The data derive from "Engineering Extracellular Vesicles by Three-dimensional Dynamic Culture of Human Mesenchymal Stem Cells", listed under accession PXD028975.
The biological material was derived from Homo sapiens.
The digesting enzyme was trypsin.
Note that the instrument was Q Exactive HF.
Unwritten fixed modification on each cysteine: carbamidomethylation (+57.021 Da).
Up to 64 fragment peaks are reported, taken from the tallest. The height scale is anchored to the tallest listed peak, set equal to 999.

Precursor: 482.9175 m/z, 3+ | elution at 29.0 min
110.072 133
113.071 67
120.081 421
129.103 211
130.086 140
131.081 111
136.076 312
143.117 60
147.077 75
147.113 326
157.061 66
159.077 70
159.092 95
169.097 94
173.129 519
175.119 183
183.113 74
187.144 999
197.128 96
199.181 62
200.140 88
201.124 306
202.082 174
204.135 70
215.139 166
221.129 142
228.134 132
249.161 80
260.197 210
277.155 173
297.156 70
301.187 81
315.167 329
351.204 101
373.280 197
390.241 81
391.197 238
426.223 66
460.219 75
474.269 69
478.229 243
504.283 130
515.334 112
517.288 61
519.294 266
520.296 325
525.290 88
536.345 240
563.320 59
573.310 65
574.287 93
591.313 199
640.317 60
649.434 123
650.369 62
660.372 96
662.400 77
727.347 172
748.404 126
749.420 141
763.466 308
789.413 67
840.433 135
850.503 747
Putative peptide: GTTFSILSDVHNR
Match confidence: high
Modifications: none; Theoretical neutral mass: 1445.7263 Da; Share of listed intensity explained: 14%; Cleavages seen: 7 of 12; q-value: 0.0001; Precursor neutral mass: 1445.731 Da; Residues whose order the peaks leave open: G1-T2, T3-I6, H11-N12
Peak annotations:
ion	m/z
immonium F	120.081
y1	175.119
y6	727.347
y7	840.433
immonium H	110.072
a2	131.081
y4	525.290
b2	159.077
b8-H2O	789.413
y3	426.223
y5	640.317